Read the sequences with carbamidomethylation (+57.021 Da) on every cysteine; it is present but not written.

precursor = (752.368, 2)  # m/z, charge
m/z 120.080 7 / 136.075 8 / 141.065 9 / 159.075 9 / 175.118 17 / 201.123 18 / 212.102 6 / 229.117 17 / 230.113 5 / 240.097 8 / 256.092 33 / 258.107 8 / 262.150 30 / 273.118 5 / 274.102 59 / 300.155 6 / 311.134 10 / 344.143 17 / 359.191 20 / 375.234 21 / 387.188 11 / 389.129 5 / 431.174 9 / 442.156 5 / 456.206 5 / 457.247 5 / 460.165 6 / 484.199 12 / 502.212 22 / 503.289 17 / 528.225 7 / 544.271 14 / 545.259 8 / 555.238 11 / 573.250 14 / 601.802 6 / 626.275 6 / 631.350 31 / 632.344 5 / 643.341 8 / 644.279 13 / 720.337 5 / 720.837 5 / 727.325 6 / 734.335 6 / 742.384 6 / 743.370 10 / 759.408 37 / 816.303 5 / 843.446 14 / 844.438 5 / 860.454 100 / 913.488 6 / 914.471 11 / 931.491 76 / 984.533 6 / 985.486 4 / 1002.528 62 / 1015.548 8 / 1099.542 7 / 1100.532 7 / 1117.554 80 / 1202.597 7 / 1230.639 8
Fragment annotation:
175.118	y(1)
262.150	y(2)
375.234	y(3)
503.289	y(4)
631.350	y(5)
759.408	y(6)
860.454	y(7)
931.491	y(8)
1002.528	y(9)
1117.554	y(10)
1230.639	y(11)
159.075	b(2)
274.102	b(3)
387.188	b(4)
502.212	b(5)
573.250	b(6)
742.384	y(6)-NH3
913.488	y(8)-H2O
914.471	y(8)-NH3
457.247	y(8)-H2O(2+)
1099.542	y(10)-H2O
1100.532	y(10)-NH3
141.065	b(2)-H2O
256.092	b(3)-H2O
484.199	b(5)-H2O
555.238	b(6)-H2O
626.275	b(7)-H2O
727.325	b(8)-H2O
359.191	a(4)
743.370	precursor-H2O(2+)
201.123	internal LS
212.102	internal TQ-H2O
229.117	internal DL
230.113	internal TQ
258.107	internal DAA
300.155	internal LDA
344.143	internal DLD
431.174	internal SDLD
Hits:
- ASDLDAATQQQLSR 99%
PTMs: none
Molecular formula: C60H102N20O25
Theoretical neutral mass: 1502.7325 Da
Explained intensity: 82%
Bonds covered: 12 of 13
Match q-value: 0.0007
Peptide ends: one end was not made by the enzyme

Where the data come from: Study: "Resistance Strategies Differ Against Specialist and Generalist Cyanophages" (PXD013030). The sample: organism: Synechococcus; treatment: cyanophage infection. The peptides come from proteins digested with trypsin. MS/MS on Q Exactive, fragmentation by HCD.